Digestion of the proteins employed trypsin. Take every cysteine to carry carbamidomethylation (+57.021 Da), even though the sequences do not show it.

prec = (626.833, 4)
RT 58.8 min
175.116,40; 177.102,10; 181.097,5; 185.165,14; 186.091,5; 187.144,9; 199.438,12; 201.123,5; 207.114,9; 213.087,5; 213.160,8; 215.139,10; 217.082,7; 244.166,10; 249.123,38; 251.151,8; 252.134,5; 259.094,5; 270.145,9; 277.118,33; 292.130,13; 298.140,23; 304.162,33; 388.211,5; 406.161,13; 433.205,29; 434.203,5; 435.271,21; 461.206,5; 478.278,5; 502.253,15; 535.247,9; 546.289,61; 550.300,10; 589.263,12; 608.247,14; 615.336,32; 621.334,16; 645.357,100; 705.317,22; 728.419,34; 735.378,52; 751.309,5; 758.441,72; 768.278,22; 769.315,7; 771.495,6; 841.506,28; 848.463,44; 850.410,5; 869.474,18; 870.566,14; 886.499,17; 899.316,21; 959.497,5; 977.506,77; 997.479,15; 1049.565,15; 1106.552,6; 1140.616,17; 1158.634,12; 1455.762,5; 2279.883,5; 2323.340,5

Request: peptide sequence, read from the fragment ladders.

The neutral mass is 2503.303 Da for the 4+ precursor at m/z 626.833.

y fragments, read from the C-terminus, starting with one water and one proton (19.018):
y1 175.116: +156.098 = R
y2 304.162: +129.046 = E
y3 433.205: +129.043 = E
y4 546.289: +113.084 = L/I
y5 645.357: +99.068 = V
y6 758.441: +113.084 = L/I
y7 886.499: +128.058 = Q
y8 1049.565: +163.066 = Y
From the last y ion to the whole peptide (MH+): 1454.75 = a gap (residues unknown)

b series from the N-terminal end, starting value H+ (1.007):
b2 251.151: +250.144 = a gap consistent with H + L/I
b3 388.211: +137.060 = H
b4 502.253: +114.042 = N
b5 615.336: +113.083 = L/I
b6 728.419: +113.083 = L/I
b7 841.506: +113.087 = L/I
b ion 1158.634: +317.128 = a gap consistent with M + W
b ion 1455.762: +297.128 = a gap (residues unknown)

What the steps support is [250.144 Da]HNLLL[317.128 Da][297.128 Da]YQLVLEER; they leave the rest open. I and L are not distinguished.

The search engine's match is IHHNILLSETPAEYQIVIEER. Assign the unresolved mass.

Gap 250.144 -> IH (250.143)
Gap 317.128 -> SET (317.122)
Gap 297.128 -> PAE (297.132)
Peptide mass: 2503.307 Da (calculated).

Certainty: 0.99
Ions assigned: 175.116 y1; 185.165 internal-IV-CO; 201.123 internal-LS; 213.160 internal-IV; 217.082 internal-SE; 251.151 b2; 252.134 internal-TPA-H2O; 259.094 internal-EE; 270.145 internal-TPA; 292.130 internal-YQ; 298.140 internal-PAE; 304.162 y2; 388.211 b3; 433.205 y3; 461.206 internal-PAEY; 478.278 internal-HNIL; 502.253 b4; 546.289 y4; 589.263 internal-PAEYQ; 615.336 b5; 645.357 y5; 728.419 b6; 758.441 y6; 841.506 b7; 869.474 y7-NH3; 886.499 y7; 1049.565 y8; 1140.616 b10-H2O; 1158.634 b10; 1455.762 b13
Another precursor seems to contribute: FEELNADLFR, 2+, precursor 627.31. Ions: 277.118 b2; 406.161 b3; 435.271 y3; 550.300 y4; 621.334 y5; 735.378 y6; 848.463 y7; 977.506 y8; 1106.552 y9